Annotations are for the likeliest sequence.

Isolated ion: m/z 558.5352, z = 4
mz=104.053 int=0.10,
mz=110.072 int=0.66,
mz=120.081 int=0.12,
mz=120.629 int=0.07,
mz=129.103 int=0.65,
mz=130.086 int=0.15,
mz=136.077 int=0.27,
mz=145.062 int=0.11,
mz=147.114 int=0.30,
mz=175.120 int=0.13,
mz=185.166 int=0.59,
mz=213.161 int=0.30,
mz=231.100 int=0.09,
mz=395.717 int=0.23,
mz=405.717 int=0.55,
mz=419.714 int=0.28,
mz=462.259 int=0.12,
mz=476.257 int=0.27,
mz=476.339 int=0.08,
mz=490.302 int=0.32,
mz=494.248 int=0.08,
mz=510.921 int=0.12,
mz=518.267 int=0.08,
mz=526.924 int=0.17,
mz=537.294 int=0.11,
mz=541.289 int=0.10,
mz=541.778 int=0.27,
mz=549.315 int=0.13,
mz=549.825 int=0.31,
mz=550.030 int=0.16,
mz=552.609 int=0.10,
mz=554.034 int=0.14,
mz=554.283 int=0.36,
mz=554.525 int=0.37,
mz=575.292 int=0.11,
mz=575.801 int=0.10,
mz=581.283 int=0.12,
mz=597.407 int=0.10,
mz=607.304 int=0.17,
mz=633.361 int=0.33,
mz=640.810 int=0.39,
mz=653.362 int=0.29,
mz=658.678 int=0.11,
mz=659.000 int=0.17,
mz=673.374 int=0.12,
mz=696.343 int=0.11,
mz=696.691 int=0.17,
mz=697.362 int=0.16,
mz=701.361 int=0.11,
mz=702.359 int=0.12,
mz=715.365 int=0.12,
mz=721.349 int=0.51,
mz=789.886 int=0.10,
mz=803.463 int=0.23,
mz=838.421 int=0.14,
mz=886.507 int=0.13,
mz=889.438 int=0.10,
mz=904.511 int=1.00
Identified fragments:
ion	m/z
imm M	104.053
imm H	110.072
y1-18	129.103
y1-17	130.086
imm Y	136.077
b2	145.062
y1	147.114
internal ET	231.100
y6(2+)	395.717
b8(2+)	419.714
b9(2+)	476.257
y4	490.302
y16(4+)	494.248
y12(3+)	510.921
b14(3+)	526.924
b10(2+)	541.778
precursor-18(4+)	554.034
precursor-17(4+)	554.283
y9(2+)	575.292
b15(3+)	581.283
b11(2+)	607.304
y10(2+)	640.810
y5	653.362
y11(2+)	697.362
b7	701.361
y18(3+)	715.365
b13(2+)	721.349
b14(2+)	789.886
b8	838.421
Proposed peptides:
* SGIGRETHLMMLDHYSQKK	99%
Mods: none
Calculated mass: 2230.0987 Da
Mass error: +5.8 ppm
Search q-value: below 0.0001
Protein match: Aldehyde dehydrogenase B (DEACI_0771, A0A8S0WW96)
Position in protein: 459-477
Taxon: Acididesulfobacillus acetoxydans

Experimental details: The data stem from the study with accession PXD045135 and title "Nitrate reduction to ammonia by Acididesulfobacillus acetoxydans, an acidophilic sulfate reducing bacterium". Source organism: Acididesulfobacillus acetoxydans. Cells sonicated, proteins reduced, alkylated, captured by protein aggregation capture, trypsin digested, C8 cleanup; nanoLC EASY-nLC1000 C18 50 min gradient, Orbitrap Exploris 480 DDA, MaxQuant LFQ. Conditions of this sample: strain: DSM 29876; material: cells; medium: anoxic basal medium with glycerol and yeast extract; time: mid-exponential phase; treatment: nitrate as electron acceptor (20 mM nitrate). Enzyme: trypsin. Acquisition details: instrument Orbitrap Exploris 480, fragmentation HCD.